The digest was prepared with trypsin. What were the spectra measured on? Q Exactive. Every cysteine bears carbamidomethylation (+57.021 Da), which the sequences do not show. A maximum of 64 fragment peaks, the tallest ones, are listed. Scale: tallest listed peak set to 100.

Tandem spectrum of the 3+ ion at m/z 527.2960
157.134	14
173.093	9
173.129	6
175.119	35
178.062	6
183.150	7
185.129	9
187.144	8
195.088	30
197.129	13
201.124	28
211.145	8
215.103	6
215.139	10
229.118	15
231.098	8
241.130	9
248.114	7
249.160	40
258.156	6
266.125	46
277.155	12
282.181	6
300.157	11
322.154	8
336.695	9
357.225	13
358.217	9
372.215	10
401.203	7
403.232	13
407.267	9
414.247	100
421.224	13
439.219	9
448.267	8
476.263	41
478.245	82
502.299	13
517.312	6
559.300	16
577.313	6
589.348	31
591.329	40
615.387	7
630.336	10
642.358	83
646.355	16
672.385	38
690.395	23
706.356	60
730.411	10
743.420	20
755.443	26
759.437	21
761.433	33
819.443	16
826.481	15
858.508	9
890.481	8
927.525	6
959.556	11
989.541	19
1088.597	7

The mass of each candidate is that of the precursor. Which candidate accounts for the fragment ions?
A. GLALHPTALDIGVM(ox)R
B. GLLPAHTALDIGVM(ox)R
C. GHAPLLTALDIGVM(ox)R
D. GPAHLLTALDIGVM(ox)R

Option C, GHAPLLTALDIGVM(ox)R. The matched b and y ions number 13 for A, 12 for B, 15 for C and 13 for D.

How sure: secure
Marked peaks: 414.25 is y(4)-CH4SO, 642.36 is y(6)-CH4SO, 478.25 is y(4), 706.36 is y(6), 266.13 is b(3), 476.26 is b(5), 591.33 is y(5), 672.39 is b(7)-H2O, 175.12 is y(1), 761.43 is b(8), 589.35 is b(6), 195.09 is b(2), 201.12 is internal LD-CO, 755.44 is y(7)-CH4SO, 690.40 is b(7), 743.42 is b(8)-H2O, 989.54 is b(10), 819.44 is y(7), 229.12 is internal LD, 826.48 is y(8)-CH4SO, 157.13 is internal AL-CO, 197.13 is internal LT-H2O, 357.23 is y(3)-CH4SO, 421.22 is y(3), 300.16 is internal ALD, 372.22 is b(8)-H2O++, 215.14 is internal LT, 185.13 is internal AL, 336.70 is b(7)-H2O++, 173.09 is internal TA, 211.15 is internal PL, 187.14 is internal LT-CO, 322.15 is y(2), 890.48 is y(8), 448.27 is a(5), 248.11 is b(3)-H2O, 183.15 is internal PL-CO, 401.20 is internal TALD, 927.53 is y(9)-CH4SO, 282.18 is internal APL, 258.16 is y(2)-CH4SO